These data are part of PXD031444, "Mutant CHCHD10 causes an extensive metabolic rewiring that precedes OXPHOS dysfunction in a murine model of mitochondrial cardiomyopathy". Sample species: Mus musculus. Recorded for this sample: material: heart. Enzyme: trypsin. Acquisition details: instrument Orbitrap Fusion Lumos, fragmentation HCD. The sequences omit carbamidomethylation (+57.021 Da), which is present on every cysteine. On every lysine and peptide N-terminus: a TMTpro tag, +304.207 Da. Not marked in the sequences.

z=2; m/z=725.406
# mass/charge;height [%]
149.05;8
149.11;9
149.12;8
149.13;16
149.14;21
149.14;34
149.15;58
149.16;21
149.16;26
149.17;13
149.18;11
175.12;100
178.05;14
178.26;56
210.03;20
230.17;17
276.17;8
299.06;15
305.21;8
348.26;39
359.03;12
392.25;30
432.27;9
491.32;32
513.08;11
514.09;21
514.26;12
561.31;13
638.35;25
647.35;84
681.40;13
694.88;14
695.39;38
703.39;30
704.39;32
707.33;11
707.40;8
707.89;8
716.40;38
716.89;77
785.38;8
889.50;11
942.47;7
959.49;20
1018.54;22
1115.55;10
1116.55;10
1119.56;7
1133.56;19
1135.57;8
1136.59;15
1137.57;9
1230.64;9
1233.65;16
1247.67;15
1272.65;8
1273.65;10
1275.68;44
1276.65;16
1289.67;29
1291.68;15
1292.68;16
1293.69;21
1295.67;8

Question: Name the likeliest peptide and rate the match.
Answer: SVPTAEETRR [90%]

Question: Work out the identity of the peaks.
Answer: y1 at 175.12, intact tag at 305.21, b1 at 392.25, y3 at 432.27, b2 at 491.32, y4 at 561.31, b9²⁺ at 638.35, p-H2O²⁺ at 716.40, p-NH3²⁺ at 716.89, b6 at 889.50, y8-NH3 at 942.47, y8 at 959.49, b7 at 1018.54, b9 at 1275.68

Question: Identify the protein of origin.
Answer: Alpha-2-antiplasmin (Serpinf2, Q61247), residues 72 to 81.

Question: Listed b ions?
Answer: b1, b2, b6, b7 and b9.

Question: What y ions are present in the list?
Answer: y1, y3, y4 and y8.

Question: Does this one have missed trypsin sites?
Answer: 1; cleavage was missed after R9.